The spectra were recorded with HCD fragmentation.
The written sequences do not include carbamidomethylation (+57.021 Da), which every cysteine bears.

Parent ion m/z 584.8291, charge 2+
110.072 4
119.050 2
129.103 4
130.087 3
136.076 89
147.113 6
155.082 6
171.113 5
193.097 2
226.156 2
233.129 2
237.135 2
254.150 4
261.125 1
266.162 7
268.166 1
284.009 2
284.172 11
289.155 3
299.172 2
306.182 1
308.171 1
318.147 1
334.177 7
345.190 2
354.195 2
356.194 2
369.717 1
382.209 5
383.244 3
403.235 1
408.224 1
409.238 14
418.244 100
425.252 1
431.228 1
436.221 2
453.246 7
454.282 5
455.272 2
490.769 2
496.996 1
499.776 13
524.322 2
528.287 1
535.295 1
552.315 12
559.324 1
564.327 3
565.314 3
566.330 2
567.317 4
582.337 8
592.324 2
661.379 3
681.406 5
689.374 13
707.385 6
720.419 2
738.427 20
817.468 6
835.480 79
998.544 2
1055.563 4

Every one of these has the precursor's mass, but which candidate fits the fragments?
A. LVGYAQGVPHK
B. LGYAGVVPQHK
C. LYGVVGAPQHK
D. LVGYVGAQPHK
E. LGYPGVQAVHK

Best fit: E

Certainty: very strong, 99%
Identified fragments:
418.244	y8++
136.076	Imm-Y
835.480	y8
738.427	y7
499.776	y9++
552.315	internal PGVQAV
284.172	y2
582.337	y5
453.246	internal PGVQA
334.177	b3
266.162	y2-H2O
155.082	internal PG
147.113	y1
382.209	internal PGVQ
454.282	y4
681.406	y6
171.113	b2
254.150	internal PGV
1055.563	y10
129.103	y1-H2O
110.072	Imm-H
565.314	y5-NH3
383.244	y3
130.087	y1-NH3
998.544	y9
299.172	internal VQA
233.129	internal YP-CO
356.194	internal GVQA
237.135	internal VH
403.235	a4
318.147	internal GYP
369.717	y7++
528.287	y10++
431.228	b4
306.182	a3
308.171	internal AVH
261.125	internal YP